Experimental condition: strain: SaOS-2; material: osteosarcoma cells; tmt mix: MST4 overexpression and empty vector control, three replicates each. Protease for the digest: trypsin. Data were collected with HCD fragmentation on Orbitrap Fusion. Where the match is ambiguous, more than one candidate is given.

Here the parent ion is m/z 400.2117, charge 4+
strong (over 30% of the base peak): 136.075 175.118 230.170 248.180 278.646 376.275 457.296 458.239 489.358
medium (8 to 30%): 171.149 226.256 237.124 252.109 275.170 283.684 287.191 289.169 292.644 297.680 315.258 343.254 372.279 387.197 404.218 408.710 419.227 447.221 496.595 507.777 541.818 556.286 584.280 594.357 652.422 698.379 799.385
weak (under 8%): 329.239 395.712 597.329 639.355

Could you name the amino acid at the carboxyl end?
Arginine, i.e. R.

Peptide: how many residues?
11 residues.

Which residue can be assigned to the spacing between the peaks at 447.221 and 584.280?
The interval measures 137.059 and matches histidine (H), residue mass 137.059.

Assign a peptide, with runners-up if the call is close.
[TMT6plex]-GC[Carbamidomethyl]HVVC[Carbamidomethyl]IRPDR [high, 99%]

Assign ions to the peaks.
* 175.118 = y1
* 387.197 = y3
* 408.710 = y6²⁺
* 458.239 = y7²⁺
* 507.777 = y8²⁺
* 287.191 = b1
* 447.221 = b2
* 584.280 = b3
* 292.644 = b3²⁺
* 639.355 = y5-NH3
* 799.385 = y6-NH3
* 419.227 = a2
* 556.286 = a3
* 395.712 = p-H2O⁴⁺
* 230.170 = cleaved tag

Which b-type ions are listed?
b1, b2 and b3.

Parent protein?
Alpha-tocopherol transfer protein-like (TTPAL, Q9BTX7), residues 140 to 150.

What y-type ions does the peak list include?
y1, y3, y6, y7 and y8.

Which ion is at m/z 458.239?
The identity of the m/z 458.239 peak is y7²⁺: the last 7 residues (VCIRPDR), charge 2+.